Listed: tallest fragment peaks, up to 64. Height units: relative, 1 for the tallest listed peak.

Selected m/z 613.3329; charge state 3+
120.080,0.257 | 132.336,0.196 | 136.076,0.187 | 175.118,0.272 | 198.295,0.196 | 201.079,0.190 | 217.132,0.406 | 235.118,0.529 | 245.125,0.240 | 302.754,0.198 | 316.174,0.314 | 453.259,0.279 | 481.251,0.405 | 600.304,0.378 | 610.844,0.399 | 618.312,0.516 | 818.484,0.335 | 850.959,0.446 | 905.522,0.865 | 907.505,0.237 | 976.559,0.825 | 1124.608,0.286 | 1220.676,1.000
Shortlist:
1. HPVFHPFASGVNLFIR, secure, 99%
Mods: none
Chemical formula: C89H128N24O19
Calculated monoisotopic mass: 1836.9788 Da
Precursor mass error: -1.0 ppm
Bonds covered: 8 of 15
Neutral mass: 1836.977 Da
Residues whose order the peaks leave open: V3-F4, P6-F7, G10-I15
Matched peaks:
immonium F: 120.080
y1: 175.118
b2: 235.118
b3-H2O: 316.174
y8^2: 453.259
b4: 481.251
b5-H2O: 600.304
y11^2: 610.844
b5: 618.312
y7: 818.484
y15^2: 850.959
y8: 905.522
y9: 976.559
y11: 1220.676

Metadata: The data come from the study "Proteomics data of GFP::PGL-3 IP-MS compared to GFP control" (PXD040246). Derived from Caenorhabditis elegans. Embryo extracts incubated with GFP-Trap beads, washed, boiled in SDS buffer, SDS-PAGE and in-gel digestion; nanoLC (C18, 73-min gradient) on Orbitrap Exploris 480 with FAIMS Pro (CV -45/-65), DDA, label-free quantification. Conditions of this sample: material: embryos; treatment: heat stress (26 °C); extract: GFP-Trap immunoprecipitation. Digestion protease: trypsin. Mass spectrometer Orbitrap Exploris 480, fragmentation HCD.